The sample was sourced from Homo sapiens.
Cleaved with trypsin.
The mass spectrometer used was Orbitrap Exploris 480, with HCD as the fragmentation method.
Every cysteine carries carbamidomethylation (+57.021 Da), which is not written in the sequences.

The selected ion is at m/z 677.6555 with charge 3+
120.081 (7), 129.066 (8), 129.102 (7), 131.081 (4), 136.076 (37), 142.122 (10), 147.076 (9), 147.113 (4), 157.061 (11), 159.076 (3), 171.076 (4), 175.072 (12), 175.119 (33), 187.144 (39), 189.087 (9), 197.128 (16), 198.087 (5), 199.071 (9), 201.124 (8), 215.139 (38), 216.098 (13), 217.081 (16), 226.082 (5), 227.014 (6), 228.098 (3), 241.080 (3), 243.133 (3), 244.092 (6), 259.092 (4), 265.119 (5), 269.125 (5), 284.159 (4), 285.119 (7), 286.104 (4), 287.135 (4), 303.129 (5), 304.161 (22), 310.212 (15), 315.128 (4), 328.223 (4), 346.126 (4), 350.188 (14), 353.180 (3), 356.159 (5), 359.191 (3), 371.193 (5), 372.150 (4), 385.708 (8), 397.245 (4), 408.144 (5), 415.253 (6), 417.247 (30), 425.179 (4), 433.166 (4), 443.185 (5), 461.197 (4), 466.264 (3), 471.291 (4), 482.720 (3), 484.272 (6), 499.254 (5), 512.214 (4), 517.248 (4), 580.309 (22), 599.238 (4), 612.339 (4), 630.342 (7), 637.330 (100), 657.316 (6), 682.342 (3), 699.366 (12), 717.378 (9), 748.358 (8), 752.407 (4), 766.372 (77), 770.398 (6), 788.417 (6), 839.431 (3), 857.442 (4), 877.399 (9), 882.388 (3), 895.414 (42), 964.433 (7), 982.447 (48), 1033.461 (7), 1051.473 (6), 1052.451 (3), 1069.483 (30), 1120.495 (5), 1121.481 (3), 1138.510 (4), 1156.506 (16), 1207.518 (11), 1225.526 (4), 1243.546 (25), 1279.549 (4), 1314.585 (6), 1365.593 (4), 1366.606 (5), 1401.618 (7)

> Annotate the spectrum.
175.119 -> y1 +R | 304.161 -> y2 +E | 417.247 -> y3 +L | 580.309 -> y4 +Y | 637.330 -> y5 +G | 766.372 -> y6 +E | 895.414 -> y7 +E | 982.447 -> y8 +S | 1069.483 -> y9 +S | 1156.506 -> y10 +S | 1243.546 -> y11 +S | 1314.585 -> y12 +A | 1401.618 -> y13 +S | 215.139 -> b2 +IT | 328.223 -> b3 +L | 415.253 -> b4 +S | 630.342 -> b6 +SQ | 717.378 -> b7 +S | 788.417 -> b8 +A | 287.135 -> y2-NH3 | 748.358 -> y6-H2O | 877.399 -> y7-H2O | 964.433 -> y8-H2O | 482.720 -> y8-H2O++ | 1051.473 -> y9-H2O | 1052.451 -> y9-NH3 | 1138.510 -> y10-H2O | 1225.526 -> y11-H2O | 197.128 -> b2-H2O | 310.212 -> b3-H2O | 397.245 -> b4-H2O | 484.272 -> b5-H2O | 612.339 -> b6-H2O | 699.366 -> b7-H2O | 770.398 -> b8-H2O | 857.442 -> b9-H2O | 187.144 -> a2 | 131.081 -> internal SA-CO | 147.076 -> internal SS-CO | 157.061 -> internal SS-H2O | 159.076 -> internal SA | 175.072 -> internal SS | 189.087 -> internal SE-CO | 198.087 -> internal SQ-H2O | 199.071 -> internal SE-H2O | 201.124 -> internal LS | 216.098 -> internal SQ | 217.081 -> internal SE | 241.080 -> internal EE-H2O | 243.133 -> internal LE | 259.092 -> internal EE | 285.119 -> internal SSQ-H2O | 303.129 -> internal SSQ | 346.126 -> internal SEE | 136.076 -> Imm-Y

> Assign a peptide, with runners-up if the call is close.
ITLSSQSASSSSEEGYLER (near certain, 99%)

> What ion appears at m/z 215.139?
Identity of m/z 215.139: b2 - the first 2 residues (IT), charge 1+.